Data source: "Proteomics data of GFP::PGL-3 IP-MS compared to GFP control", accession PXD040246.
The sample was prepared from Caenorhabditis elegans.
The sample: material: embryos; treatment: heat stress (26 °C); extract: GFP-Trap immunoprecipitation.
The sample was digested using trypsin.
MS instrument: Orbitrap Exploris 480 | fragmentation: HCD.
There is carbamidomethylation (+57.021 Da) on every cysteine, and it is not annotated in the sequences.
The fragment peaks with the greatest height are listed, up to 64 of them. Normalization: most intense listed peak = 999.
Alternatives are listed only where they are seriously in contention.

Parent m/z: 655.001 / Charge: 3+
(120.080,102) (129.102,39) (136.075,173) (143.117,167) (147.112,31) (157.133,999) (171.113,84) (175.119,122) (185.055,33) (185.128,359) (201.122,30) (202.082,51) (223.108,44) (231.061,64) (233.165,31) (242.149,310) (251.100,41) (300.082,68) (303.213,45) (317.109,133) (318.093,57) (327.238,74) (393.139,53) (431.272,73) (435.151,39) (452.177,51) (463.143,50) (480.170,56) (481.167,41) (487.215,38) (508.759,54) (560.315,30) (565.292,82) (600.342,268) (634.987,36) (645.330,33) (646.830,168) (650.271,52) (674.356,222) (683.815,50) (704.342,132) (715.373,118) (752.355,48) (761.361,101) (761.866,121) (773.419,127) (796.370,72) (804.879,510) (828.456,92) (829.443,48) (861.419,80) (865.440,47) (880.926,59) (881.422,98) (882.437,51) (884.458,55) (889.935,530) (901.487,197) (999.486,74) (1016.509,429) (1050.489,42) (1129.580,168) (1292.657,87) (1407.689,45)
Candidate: ALGLSNDYIDQVNEQKR
How sure: 0.99
Could also be: none
Modifications: none
Elemental formula: C83H135N25O30
Explained intensity: 79%
Cleavages seen: 15 of 16
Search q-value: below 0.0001
Protein: Uncharacterized protein ZK643.5 (ZK643.5, P30651)
Taxon: Caenorhabditis elegans
Measured neutral mass: 1961.981 Da
Labelled peaks: 175.119 [y1], 303.213 [y2], 431.272 [y3], 560.315 [y4], 674.356 [y5], 773.419 [y6], 901.487 [y7], 1016.509 [y8], 508.759 [y8++], 1129.580 [y9], 565.292 [y9++], 1292.657 [y10], 646.830 [y10++], 1407.689 [y11], 704.342 [y11++], 761.361 [y12++], 804.879 [y13++], 861.419 [y14++], 889.935 [y15++], 185.128 [b2], 242.149 [b3], 884.458 [y7-NH3], 999.486 [y8-NH3], 752.355 [y12-H2O++], 796.370 [y13-NH3++], 880.926 [y15-H2O++], 881.422 [y15-NH3++], 157.133 [a2], 143.117 [internal LG-CO], 171.113 [internal LG], 201.122 [internal LS], 202.082 [internal SN], 317.109 [internal SND], 393.139 [internal NDY], 480.170 [internal SNDY], 136.075 [Y immonium], 761.866 [y12++ isotope]